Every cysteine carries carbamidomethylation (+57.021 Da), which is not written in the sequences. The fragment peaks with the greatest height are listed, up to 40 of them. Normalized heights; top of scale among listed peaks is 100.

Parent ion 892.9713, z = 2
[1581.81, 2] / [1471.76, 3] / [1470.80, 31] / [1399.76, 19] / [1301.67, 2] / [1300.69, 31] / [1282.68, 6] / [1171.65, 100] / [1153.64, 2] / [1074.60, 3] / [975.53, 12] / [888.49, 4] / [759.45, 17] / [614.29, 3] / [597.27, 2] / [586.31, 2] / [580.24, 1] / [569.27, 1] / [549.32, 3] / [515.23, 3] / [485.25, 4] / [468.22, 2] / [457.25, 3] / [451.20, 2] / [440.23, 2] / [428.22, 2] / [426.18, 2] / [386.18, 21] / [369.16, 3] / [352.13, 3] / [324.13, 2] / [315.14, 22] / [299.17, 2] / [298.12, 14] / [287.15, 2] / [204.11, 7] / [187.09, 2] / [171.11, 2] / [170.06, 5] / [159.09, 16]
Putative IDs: {"WQAVEPVSEPIGGIFR": 0.99}
Modifications: none; Molecular formula: C83H125N21O23; Calculated mass: 1783.9257 Da; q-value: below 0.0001; Protein: Tyrosine specific protein phosphatases domain-containing protein (SMACR_01950, A0A8S8ZKK4); Protein positions: 445-460; Species: Sordaria macrospora
Fragment ions: W immonium (159.09); internal AV (171.11); a2 (287.15); b2-NH3 (298.12); internal QAV (299.17); b2 (315.14); b3-NH3 (369.16); b3 (386.18); internal QAVE (428.22); a4 (457.25); b4-NH3 (468.22); b4 (485.25); y5 (549.32); b5-NH3 (597.27); b5 (614.29); y7 (759.45); y8 (888.49); y9 (975.53); y10 (1074.60); y11-H2O (1153.64); y11 (1171.65); y12-H2O (1282.68); y12 (1300.69); y13 (1399.76); y14 (1470.80); y15-NH3 (1581.81)

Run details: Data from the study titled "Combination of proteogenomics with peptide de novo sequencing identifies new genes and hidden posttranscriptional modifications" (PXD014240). Material from Sordaria macrospora was analysed. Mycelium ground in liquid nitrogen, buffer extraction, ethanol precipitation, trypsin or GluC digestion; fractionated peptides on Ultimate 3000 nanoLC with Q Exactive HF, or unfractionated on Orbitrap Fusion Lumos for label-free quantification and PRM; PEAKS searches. Experimental condition: strain: R19027 (wild type); genotype: wild type; genome: PRJNA391581; material: mycelium; time: 7 days; medium: BMM liquid medium; method: trypsin digestion, pH 8. Digestion of the proteins employed trypsin.